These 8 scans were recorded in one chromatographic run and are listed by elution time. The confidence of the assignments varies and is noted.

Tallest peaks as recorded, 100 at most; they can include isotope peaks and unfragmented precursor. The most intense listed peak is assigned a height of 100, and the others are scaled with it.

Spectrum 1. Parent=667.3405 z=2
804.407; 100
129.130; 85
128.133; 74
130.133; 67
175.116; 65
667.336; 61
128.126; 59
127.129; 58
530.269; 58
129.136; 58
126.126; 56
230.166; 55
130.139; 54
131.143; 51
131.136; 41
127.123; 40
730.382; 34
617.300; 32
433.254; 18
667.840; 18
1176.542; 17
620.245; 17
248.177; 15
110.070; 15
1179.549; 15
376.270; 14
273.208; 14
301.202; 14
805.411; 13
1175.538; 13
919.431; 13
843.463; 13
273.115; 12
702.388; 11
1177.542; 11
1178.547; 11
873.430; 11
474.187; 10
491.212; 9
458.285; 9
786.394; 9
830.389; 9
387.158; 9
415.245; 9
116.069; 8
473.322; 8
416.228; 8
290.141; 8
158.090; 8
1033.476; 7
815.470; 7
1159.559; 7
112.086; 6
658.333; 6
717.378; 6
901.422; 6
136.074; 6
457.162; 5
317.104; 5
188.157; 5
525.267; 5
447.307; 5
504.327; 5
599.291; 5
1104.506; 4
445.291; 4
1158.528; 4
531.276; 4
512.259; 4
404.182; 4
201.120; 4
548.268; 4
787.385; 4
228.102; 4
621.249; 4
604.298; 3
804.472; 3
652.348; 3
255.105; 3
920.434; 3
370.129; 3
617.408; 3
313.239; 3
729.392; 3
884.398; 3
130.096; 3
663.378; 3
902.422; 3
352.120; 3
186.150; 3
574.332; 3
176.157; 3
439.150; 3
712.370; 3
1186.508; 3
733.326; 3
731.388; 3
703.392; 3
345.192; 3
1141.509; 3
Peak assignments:
ion	m/z
y1	175.12
y2	290.14
y3	404.18
y4	491.21
y5	604.30
y6	717.38
y7	804.41
y8	919.43
y9	1033.48
b1	301.20
b2	415.25
b3	530.27
b4	617.30
b5	730.38
b6	843.46
b9	1159.56
y1-NH3	158.09
y2-NH3	273.12
y3-NH3	387.16
y4-NH3	474.19
y7-H2O	786.39
y7-NH3	787.39
y8-H2O	901.42
b3-H2O	512.26
b4-H2O	599.29
b5-H2O	712.37
a1	273.21
a5	702.39
a6	815.47
parent-H2O^2	658.33
parent^2	667.34
internal SL	201.12
internal NN[+0.9840]S	317.10
imm(R-NH3)	112.09
whole tag	230.17
reporter ion	126.13
reporter ion	127.12
reporter ion	127.13
reporter ion	128.13
reporter ion	128.13
reporter ion	129.13
reporter ion	129.14
reporter ion	130.13
reporter ion	130.14
reporter ion	131.14
reporter ion	131.14
b3 iso1	531.28
parent^2 iso1	667.84
a5 iso1	703.39
b5 iso1	731.39
y7 iso1	805.41
y8-H2O iso1	902.42
y8 iso1	920.43
Peptide: [+229.1629]-ANN[+0.9840]SLISNDR
ID confidence: confident
Mods: a TMT 6/10/11-plex tag on the N-terminus and deamidation on N3
Precursor error: -12.9 ppm
Taxon: Mus musculus
Measured neutral mass: 1332.666 Da

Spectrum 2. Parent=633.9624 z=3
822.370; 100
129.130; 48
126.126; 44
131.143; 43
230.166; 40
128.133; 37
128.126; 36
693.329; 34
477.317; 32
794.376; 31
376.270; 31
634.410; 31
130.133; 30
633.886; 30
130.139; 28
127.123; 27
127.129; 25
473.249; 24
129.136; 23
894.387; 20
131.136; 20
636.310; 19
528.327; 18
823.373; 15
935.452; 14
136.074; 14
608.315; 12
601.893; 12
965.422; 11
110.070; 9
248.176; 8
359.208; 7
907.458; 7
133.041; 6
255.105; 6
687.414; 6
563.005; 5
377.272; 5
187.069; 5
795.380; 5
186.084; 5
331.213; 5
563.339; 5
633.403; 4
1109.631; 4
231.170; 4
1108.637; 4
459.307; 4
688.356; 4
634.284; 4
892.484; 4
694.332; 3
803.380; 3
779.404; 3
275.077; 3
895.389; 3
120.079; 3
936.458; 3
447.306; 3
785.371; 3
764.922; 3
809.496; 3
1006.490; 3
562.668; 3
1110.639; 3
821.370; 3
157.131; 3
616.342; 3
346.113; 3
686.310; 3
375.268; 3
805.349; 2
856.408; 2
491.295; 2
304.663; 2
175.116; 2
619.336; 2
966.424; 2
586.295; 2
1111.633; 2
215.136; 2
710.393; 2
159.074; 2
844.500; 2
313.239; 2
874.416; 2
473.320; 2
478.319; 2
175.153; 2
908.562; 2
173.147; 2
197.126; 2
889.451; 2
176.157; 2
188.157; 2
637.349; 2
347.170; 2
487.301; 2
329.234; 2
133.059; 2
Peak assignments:
ion	m/z
y1	376.27
y2	477.32
y3	637.35
y5	894.39
y6	965.42
b1	359.21
b2	473.25
b3	636.31
b4	693.33
b5	822.37
b6	935.45
b7	1006.49
y2-H2O	459.31
y3-H2O	619.34
b5-NH3	805.35
a1	331.21
a3	608.32
a5	794.38
a6	907.46
internal GE-CO	159.07
internal GE	187.07
imm(C(cam))	133.04
imm(Y)	136.07
whole tag	230.17
reporter ion	126.13
reporter ion	127.12
reporter ion	127.13
reporter ion	128.13
reporter ion	128.13
reporter ion	129.13
reporter ion	129.14
reporter ion	130.13
reporter ion	130.14
reporter ion	131.14
reporter ion	131.14
whole tag iso1	231.17
y1 iso1	377.27
y2 iso1	478.32
b4 iso1	694.33
a5 iso1	795.38
b5 iso1	823.37
y5 iso1	895.39
b6 iso1	936.46
y6 iso1	966.42
Peptide: [+229.1629]-ENYGELAD[-18.0106]C[+57.0215]C[+57.0215]TK[+229.1629]
ID confidence: likely
Other candidates: [+229.1629]-ENYGELADC[+57.0215]C[+57.0215]T[-18.0106]K[+229.1629], unlikely
Taxon: Mus musculus
Measured neutral mass: 1898.865 Da

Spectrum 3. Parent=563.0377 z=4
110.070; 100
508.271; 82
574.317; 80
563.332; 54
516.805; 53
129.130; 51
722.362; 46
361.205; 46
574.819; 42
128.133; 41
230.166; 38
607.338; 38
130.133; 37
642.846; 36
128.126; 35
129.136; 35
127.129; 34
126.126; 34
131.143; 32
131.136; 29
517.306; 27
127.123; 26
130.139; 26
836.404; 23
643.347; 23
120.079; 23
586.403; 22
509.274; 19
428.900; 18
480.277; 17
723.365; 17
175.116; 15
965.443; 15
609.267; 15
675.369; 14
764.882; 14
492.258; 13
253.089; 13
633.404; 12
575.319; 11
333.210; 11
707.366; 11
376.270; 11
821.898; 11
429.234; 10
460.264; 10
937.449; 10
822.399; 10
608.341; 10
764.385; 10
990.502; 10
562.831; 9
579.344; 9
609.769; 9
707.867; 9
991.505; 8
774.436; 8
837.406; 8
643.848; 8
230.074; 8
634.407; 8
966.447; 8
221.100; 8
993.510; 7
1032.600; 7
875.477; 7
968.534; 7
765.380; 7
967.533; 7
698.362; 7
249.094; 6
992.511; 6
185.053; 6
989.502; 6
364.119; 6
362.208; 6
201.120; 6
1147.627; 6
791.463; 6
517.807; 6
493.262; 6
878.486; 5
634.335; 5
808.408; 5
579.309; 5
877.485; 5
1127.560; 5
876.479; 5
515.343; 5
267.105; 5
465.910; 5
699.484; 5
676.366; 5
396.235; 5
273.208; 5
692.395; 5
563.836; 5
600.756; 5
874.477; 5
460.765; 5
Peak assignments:
ion	m/z
y1	175.12
y3	692.40
y4	791.46
y4^2	396.24
y5^2	460.26
y6	1032.60
y6^2	516.81
y7	1147.63
y7^2	574.32
y8^2	642.85
y8^3	428.90
y9^2	707.37
y10^2	764.39
y11^2	821.90
b1	361.21
b2	508.27
b3	607.34
b4	722.36
b5	836.40
b6	965.44
b8^2	609.27
y2-NH3	515.34
y3-NH3	675.37
y4-NH3	774.44
y8-NH3^2	634.34
y9-H2O^2	698.36
b8-NH3^2	600.76
a1	333.21
a2	480.28
a3	579.34
a5	808.41
a6	937.45
internal N[+0.9840]N	230.07
internal EH-H2O	249.09
internal HD	253.09
internal EH	267.11
imm(H)	110.07
imm(F)	120.08
whole tag	230.17
reporter ion	126.13
reporter ion	127.12
reporter ion	127.13
reporter ion	128.13
reporter ion	128.13
reporter ion	129.13
reporter ion	129.14
reporter ion	130.13
reporter ion	130.14
reporter ion	131.14
reporter ion	131.14
b1 iso1	362.21
y8^3 iso1	429.23
y5^2 iso1	460.77
b2 iso1	509.27
y6^2 iso1	517.31
y6^2 iso2	517.81
y7^2 iso1	574.82
y7^2 iso2	575.32
b3 iso1	608.34
b8^2 iso1	609.77
y8^2 iso1	643.35
y8^2 iso2	643.85
y9^2 iso1	707.87
b4 iso1	723.37
y10^2 iso1	764.88
y10^2 iso2	765.38
y11^2 iso1	822.40
b5 iso1	837.41
b6 iso1	966.45
Peptide: [+229.1629]-MFVN[+0.9840]NEHDLQVC[+57.0215]K[+229.1629]R
ID confidence: probable
Other candidates: [+229.1629]-MFVNN[+0.9840]EHDLQVC[+57.0215]K[+229.1629]R, unlikely
Mods: a TMT 6/10/11-plex tag on the N-terminus, deamidation on N4, carbamidomethylation on C12 and a TMT 6/10/11-plex tag on K13
Precursor error: -12.5 ppm
Taxon: Mus musculus
Measured neutral mass: 2248.122 Da

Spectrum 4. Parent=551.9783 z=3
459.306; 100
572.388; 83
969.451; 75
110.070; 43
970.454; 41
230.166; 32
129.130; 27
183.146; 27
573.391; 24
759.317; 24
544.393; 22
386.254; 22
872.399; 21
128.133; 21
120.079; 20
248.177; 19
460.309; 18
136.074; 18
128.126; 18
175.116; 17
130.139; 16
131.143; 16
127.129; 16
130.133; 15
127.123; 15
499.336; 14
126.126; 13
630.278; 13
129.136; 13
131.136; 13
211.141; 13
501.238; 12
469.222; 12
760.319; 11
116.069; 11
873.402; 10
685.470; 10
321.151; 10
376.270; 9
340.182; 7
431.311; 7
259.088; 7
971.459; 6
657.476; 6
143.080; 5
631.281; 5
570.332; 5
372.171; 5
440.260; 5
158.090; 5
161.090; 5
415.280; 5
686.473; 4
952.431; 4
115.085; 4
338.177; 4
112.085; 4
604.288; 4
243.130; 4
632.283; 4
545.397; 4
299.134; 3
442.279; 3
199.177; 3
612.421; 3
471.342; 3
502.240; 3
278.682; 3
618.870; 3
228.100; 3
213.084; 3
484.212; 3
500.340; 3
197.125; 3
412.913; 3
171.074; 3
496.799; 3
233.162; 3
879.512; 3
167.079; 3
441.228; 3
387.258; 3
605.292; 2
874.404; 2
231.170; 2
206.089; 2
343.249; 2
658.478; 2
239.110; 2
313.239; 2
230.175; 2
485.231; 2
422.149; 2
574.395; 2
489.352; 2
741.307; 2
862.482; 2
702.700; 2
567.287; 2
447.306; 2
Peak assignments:
ion	m/z
y1	175.12
y2	338.18
y3	501.24
y4	630.28
y5	759.32
y6	872.40
y7	969.45
y7^2	485.23
b2	459.31
b3	572.39
b4	685.47
y1-NH3	158.09
y2-NH3	321.15
y3-NH3	484.21
y5-H2O	741.31
y7-NH3	952.43
b2-NH3	442.28
a2	431.31
a3	544.39
a4	657.48
internal LP-CO	183.15
internal LP	211.14
internal LE	243.13
internal EE	259.09
internal PLE	340.18
internal LEE	372.17
internal EEY	422.15
internal PLEE	469.22
internal K[+229.1629]L	471.34
internal PLEEY	632.28
imm(R-NH3)	112.09
imm(Y)	136.07
whole tag	230.17
reporter ion	126.13
reporter ion	127.12
reporter ion	127.13
reporter ion	128.13
reporter ion	128.13
reporter ion	129.13
reporter ion	129.14
reporter ion	130.13
reporter ion	130.14
reporter ion	131.14
reporter ion	131.14
whole tag iso1	231.17
b2 iso1	460.31
y3 iso1	502.24
a3 iso1	545.40
b3 iso1	573.39
b3 iso2	574.40
y4 iso1	631.28
a4 iso1	658.48
b4 iso1	686.47
y5 iso1	760.32
y6 iso1	873.40
y6 iso2	874.40
y7 iso1	970.45
y7 iso2	971.46
Peptide: TK[+229.1629]LLPLEEYYR
ID confidence: confident
Mods: a TMT 6/10/11-plex tag on K2
Precursor error: -12.7 ppm
Taxon: Mus musculus
Measured neutral mass: 1652.913 Da

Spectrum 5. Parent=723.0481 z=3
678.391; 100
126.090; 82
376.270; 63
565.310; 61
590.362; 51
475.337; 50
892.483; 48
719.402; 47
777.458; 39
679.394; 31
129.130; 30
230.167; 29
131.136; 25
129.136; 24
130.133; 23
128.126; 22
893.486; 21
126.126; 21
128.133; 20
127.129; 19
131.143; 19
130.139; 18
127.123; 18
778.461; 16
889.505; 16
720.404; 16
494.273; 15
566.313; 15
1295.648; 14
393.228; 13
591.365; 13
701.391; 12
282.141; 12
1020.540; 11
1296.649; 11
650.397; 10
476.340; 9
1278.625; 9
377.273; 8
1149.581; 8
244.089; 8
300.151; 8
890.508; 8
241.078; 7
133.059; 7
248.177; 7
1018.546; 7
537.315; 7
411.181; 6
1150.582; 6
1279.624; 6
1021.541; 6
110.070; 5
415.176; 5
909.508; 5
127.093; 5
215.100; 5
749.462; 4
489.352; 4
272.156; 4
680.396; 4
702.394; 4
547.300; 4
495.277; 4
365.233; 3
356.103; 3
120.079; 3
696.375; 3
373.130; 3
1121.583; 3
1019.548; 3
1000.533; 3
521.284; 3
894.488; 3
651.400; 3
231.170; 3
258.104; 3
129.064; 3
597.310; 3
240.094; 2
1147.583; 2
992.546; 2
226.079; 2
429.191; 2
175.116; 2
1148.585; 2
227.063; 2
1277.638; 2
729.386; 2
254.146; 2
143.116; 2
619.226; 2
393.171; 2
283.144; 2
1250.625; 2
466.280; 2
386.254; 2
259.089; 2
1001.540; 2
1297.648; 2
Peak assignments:
ion	m/z
y1	376.27
y2	475.34
y3	590.36
y4	719.40
y5	889.51
y6	1018.55
y7	1147.58
b1	393.23
b2	494.27
b3	565.31
b4	678.39
b5	777.46
b6	892.48
b7	1020.54
b8	1149.58
b9	1278.63
y4-H2O	701.39
y6-H2O	1000.53
b3-H2O	547.30
a1	365.23
a2	466.28
a3	537.32
a4	650.40
a5	749.46
a7	992.55
a8	1121.58
a9	1250.63
internal VD	215.10
internal QE-H2O	240.09
internal EE-H2O	241.08
internal DQ	244.09
internal QE	258.10
internal EE	259.09
internal EK[+42.0106]-CO	272.16
internal EK[+42.0106]-H2O	282.14
internal EK[+42.0106]	300.15
internal DQE	373.13
internal EEK[+42.0106]-H2O	411.18
internal K[+42.0106]ED	415.18
internal EEK[+42.0106]	429.19
imm(K(ac)-NH3)	126.09
imm(K(ac))	143.12
whole tag	230.17
reporter ion	126.13
reporter ion	127.12
reporter ion	127.13
reporter ion	128.13
reporter ion	128.13
reporter ion	129.13
reporter ion	129.14
reporter ion	130.13
reporter ion	130.14
reporter ion	131.14
reporter ion	131.14
imm(K(ac)-NH3) iso1	127.09
whole tag iso1	231.17
internal EK[+42.0106]-H2O iso1	283.14
y1 iso1	377.27
y2 iso1	476.34
b2 iso1	495.28
b3 iso1	566.31
y3 iso1	591.37
a4 iso1	651.40
b4 iso1	679.39
b4 iso2	680.40
y4-H2O iso1	702.39
y4 iso1	720.40
b5 iso1	778.46
y5 iso1	890.51
b6 iso1	893.49
b6 iso2	894.49
y6-H2O iso1	1001.54
y6 iso1	1019.55
b7 iso1	1021.54
y7 iso1	1148.59
b8 iso1	1150.58
b9 iso1	1279.62
Peptide: [+229.1629]-YTALVDQEEK[+42.0106]EDVK[+229.1629]
ID confidence: probable
Mods: a TMT 6/10/11-plex tag on the N-terminus, acetylation on K10 and a TMT 6/10/11-plex tag on K14
Precursor error: -10.9 ppm
Taxon: Mus musculus
Measured neutral mass: 2166.122 Da

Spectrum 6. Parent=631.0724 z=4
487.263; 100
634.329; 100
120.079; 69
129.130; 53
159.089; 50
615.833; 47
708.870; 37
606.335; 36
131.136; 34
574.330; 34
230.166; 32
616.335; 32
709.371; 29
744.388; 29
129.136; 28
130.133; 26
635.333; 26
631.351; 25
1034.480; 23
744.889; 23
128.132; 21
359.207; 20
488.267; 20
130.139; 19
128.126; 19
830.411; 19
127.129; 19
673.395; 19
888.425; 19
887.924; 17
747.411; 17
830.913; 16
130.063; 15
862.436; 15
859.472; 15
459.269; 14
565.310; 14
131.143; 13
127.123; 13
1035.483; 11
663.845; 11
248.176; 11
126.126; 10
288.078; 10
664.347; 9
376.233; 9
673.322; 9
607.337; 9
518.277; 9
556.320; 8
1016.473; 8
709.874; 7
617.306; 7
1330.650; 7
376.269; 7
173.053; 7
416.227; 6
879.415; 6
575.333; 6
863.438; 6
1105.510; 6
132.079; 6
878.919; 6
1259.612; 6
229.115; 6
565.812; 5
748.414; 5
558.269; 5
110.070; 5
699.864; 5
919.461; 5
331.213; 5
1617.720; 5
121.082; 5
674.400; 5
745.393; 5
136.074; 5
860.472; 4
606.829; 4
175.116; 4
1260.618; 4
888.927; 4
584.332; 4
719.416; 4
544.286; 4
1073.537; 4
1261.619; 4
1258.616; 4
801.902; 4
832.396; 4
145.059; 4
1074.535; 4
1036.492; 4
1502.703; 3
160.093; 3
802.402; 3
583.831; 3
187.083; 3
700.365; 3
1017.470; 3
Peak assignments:
ion	m/z
y1	376.27
y3	574.33
y4	673.40
y5	859.47
y7^2	565.31
y8^2	615.83
y9^2	708.87
y10^2	744.39
y11^2	801.90
y12^2	830.41
y13^2	887.92
b1	359.21
b2	487.26
b3	634.33
b4	747.41
b5	862.44
b6	919.46
b7	1034.48
b8	1105.51
y3-H2O	556.32
y8-H2O^2	606.83
y9-H2O^2	699.86
y13-H2O^2	878.92
b3-NH3	617.31
b7-H2O	1016.47
a1	331.21
a2	459.27
a3	606.34
a4	719.42
internal DG-CO	145.06
internal DG	173.05
internal LD	229.12
internal DGD	288.08
internal WTNR	558.27
imm(F)	120.08
imm(W)	159.09
whole tag	230.17
reporter ion	126.13
reporter ion	127.12
reporter ion	127.13
reporter ion	128.13
reporter ion	128.13
reporter ion	129.13
reporter ion	129.14
reporter ion	130.13
reporter ion	130.14
reporter ion	131.14
reporter ion	131.14
imm(F) iso1	121.08
imm(W) iso1	160.09
b2 iso1	488.27
y7^2 iso1	565.81
y3 iso1	575.33
a3 iso1	607.34
y8^2 iso1	616.34
b3 iso1	635.33
y4 iso1	674.40
y9-H2O^2 iso1	700.37
y9^2 iso1	709.37
y9^2 iso2	709.87
y10^2 iso1	744.89
y10^2 iso2	745.39
b4 iso1	748.41
y11^2 iso1	802.40
y12^2 iso1	830.91
y5 iso1	860.47
b5 iso1	863.44
y13-H2O^2 iso1	879.42
y13^2 iso1	888.43
y13^2 iso2	888.93
b7-H2O iso1	1017.47
b7 iso1	1035.48
b7 iso2	1036.49
Peptide: [+229.1629]-EQFLDGDAWTNRWVE[-18.0106]SK[+229.1629]
ID confidence: likely
Other candidates: [+229.1629]-EQFLDGDAWTNRWVES[-18.0106]K[+229.1629], unlikely
Taxon: Mus musculus
Measured neutral mass: 2520.260 Da

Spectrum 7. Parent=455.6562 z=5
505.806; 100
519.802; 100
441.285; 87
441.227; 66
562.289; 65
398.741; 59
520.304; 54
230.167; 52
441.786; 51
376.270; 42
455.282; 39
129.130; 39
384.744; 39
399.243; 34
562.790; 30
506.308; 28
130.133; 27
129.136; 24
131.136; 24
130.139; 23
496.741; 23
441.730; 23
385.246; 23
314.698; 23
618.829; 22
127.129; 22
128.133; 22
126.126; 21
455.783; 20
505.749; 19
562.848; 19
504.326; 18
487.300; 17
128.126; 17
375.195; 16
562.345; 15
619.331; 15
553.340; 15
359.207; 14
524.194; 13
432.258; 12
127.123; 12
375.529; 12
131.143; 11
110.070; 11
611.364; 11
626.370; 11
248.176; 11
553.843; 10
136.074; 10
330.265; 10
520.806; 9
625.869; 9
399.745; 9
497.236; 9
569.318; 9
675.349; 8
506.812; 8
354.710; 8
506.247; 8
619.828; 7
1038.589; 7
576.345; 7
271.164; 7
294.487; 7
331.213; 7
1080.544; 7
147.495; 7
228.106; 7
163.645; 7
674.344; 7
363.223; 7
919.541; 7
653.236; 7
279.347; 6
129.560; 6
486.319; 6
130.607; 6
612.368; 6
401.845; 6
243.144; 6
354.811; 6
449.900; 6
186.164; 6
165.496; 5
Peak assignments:
ion	m/z
y1	376.27
y2	504.33
y5^2	441.23
y6^2	505.75
y7^2	562.29
y8^2	618.83
b1	359.21
b3^2	314.70
b4^2	363.22
b5^2	398.74
b7	1038.59
b7^2	519.80
b8^2	576.35
y2-H2O	486.32
y2-NH3	487.30
y6-H2O^2	496.74
y6-NH3^2	497.24
y9-H2O^2	674.34
b3-NH3	611.36
b4-NH3^2	354.71
a1	331.21
parent^4	569.32
whole tag	230.17
reporter ion	126.13
reporter ion	127.12
reporter ion	127.13
reporter ion	128.13
reporter ion	128.13
reporter ion	129.13
reporter ion	129.14
reporter ion	130.13
reporter ion	130.14
reporter ion	131.14
reporter ion	131.14
b5^2 iso1	399.24
b5^2 iso2	399.75
y5^2 iso1	441.73
y6^2 iso1	506.25
b7^2 iso1	520.30
b7^2 iso2	520.81
y7^2 iso1	562.79
b3-NH3 iso1	612.37
y8^2 iso1	619.33
y8^2 iso2	619.83
Peptide: [+229.1629]-EIRPALELLEPIEQK[+229.1629] + a calcium ion in place of two protons (+37.947 Da) (site open)
ID confidence: probable
Taxon: Mus musculus
Measured neutral mass: 2273.245 Da

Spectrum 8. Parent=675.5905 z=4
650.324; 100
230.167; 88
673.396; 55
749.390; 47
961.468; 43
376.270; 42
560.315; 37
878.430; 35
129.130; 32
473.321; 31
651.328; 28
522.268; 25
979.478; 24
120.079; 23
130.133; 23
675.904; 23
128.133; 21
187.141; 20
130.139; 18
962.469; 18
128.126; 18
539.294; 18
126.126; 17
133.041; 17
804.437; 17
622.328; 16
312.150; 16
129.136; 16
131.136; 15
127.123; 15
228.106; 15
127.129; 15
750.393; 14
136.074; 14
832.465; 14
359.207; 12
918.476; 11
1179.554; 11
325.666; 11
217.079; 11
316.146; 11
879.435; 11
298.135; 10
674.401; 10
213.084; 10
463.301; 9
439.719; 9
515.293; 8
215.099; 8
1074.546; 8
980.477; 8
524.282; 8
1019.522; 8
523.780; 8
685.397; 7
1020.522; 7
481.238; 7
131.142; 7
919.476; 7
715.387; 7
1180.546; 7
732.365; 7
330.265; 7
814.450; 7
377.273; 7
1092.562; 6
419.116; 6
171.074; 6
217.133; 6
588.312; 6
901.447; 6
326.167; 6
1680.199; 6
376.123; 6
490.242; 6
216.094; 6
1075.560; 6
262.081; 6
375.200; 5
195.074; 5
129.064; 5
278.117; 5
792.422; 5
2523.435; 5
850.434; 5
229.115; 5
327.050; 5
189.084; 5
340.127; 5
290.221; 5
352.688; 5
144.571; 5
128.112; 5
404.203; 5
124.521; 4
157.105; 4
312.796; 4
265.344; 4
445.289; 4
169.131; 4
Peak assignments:
ion	m/z
y1	376.27
y3	560.32
y4	673.40
y5	804.44
y6	918.48
y7	1019.52
y8	1179.55
b1	359.21
b2	522.27
b3	650.32
b4	749.39
b5	878.43
b6	979.48
b7	1092.56
y6-NH3	901.45
b4-NH3	732.37
b6-H2O	961.47
b7-H2O	1074.55
a3	622.33
a5	850.43
internal DT-CO	189.08
internal VD	215.10
internal TN	216.09
internal DT	217.08
internal VE	229.12
internal C[+57.0215]T	262.08
internal LS[-18.0106]D	298.14
internal VDT	316.15
internal C[+57.0215]TN	376.12
imm(C(cam))	133.04
imm(Y)	136.07
whole tag	230.17
reporter ion	126.13
reporter ion	127.12
reporter ion	127.13
reporter ion	128.13
reporter ion	128.13
reporter ion	129.13
reporter ion	129.14
reporter ion	130.13
reporter ion	130.14
reporter ion	131.14
reporter ion	131.14
y1 iso1	377.27
b3 iso1	651.33
y4 iso1	674.40
b4 iso1	750.39
b5 iso1	879.44
y6 iso1	919.48
b6-H2O iso1	962.47
b6 iso1	980.48
y7 iso1	1020.52
Peptide: [+229.1629]-EYQVETIVDTLC[+57.0215]TNMLS[-18.0106]DK[+229.1629]
ID confidence: possible
Other candidates: [+229.1629]-EYQVETIVDTLC[+57.0215]TNMLSD[-18.0106]K[+229.1629], unlikely
Taxon: Mus musculus
Measured neutral mass: 2698.333 Da

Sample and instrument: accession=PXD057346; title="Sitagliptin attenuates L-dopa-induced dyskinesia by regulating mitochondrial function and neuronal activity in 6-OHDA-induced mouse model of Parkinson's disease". Origin (species): Mus musculus. Sample conditions: run type: fraction series; material: striatum; mixed conditions: vehicle + L-dopa and sitagliptin + L-dopa; fraction: fraction 01. Digested with trypsin. The spectra come from Orbitrap Exploris 240, and fragmentation was by HCD.